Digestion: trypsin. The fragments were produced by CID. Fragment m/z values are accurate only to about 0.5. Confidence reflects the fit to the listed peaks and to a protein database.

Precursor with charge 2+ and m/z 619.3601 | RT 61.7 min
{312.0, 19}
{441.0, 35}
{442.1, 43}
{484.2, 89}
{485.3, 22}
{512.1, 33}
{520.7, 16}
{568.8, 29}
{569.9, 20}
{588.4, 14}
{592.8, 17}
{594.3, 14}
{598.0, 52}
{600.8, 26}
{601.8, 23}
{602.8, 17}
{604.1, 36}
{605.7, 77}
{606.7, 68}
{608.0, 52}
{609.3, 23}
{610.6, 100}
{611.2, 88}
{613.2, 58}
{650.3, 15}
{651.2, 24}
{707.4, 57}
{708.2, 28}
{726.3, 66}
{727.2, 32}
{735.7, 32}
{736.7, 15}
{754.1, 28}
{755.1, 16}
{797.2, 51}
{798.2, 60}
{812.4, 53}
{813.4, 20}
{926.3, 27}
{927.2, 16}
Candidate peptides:
* TPLEALEPVLR [0.99]
Formula: C56H96N14O17 | Share of listed intensity explained: 42% | Bonds covered: 7 of 10 | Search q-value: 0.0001 | Neutral mass: 1236.706 Da | Stretches of unproven order: P8-R11
Ion assignments: 484.2 y4+, 613.2 y5+, 726.3 y6+, 797.2 y7+, 926.3 y8+, 520.7 y9++, 568.8 y10++, 312.0 b3+, 441.0 b4+, 512.1 b5+, 754.1 b7+, 610.6 parent-H2O++, 485.3 y4+ M+1, 727.2 y6+ M+1, 755.1 b7+ M+1, 927.2 y8+ M+1